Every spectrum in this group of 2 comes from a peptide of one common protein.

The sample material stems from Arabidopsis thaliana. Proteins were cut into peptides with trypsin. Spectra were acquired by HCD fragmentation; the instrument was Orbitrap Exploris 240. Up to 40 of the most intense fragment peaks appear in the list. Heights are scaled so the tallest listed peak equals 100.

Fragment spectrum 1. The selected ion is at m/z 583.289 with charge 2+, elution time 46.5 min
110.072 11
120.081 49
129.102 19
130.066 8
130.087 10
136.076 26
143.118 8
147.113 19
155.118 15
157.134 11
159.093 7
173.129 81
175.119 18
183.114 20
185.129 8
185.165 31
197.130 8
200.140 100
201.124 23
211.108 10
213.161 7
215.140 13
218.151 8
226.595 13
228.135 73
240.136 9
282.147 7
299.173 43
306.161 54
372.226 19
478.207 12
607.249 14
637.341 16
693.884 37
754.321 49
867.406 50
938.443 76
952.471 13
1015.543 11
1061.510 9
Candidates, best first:
* NLALFEGDMR	99%
Labelled peaks:
120.08,imm F
157.13,int LA-CO
175.12,y1
185.13,int LA
200.14,a2
211.11,b2-NH3
228.14,b2
282.15,b3-NH3
299.17,b3
306.16,y2
478.21,y4
607.25,y5
754.32,y6
867.41,y7
938.44,y8

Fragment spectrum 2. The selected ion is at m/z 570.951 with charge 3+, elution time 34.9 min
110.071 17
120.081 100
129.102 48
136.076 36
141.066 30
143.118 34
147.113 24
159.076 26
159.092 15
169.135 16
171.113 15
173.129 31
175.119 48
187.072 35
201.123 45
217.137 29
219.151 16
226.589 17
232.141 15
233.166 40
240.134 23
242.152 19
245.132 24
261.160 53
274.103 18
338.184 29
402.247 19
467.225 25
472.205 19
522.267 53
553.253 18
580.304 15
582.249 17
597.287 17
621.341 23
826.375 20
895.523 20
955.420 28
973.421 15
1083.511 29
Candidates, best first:
* ADSIIQKEDMIEYR	99%
Labelled peaks:
136.08,imm Y
159.08,a2
175.12,y1
187.07,b2
274.10,b3
338.18,y2
467.23,y3
580.30,y4
597.29,y9-H2O++
826.38,y6
955.42,y7
1083.51,y8

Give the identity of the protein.
DNA-directed RNA polymerase subunit beta'' (rpoC2, P56764).

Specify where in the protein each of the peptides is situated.
ADSIIQKEDMIEYR (636-649), NLALFEGDMR (1345-1354).

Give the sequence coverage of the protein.
The coverage comes to 24 of 1376 residues, or 2%.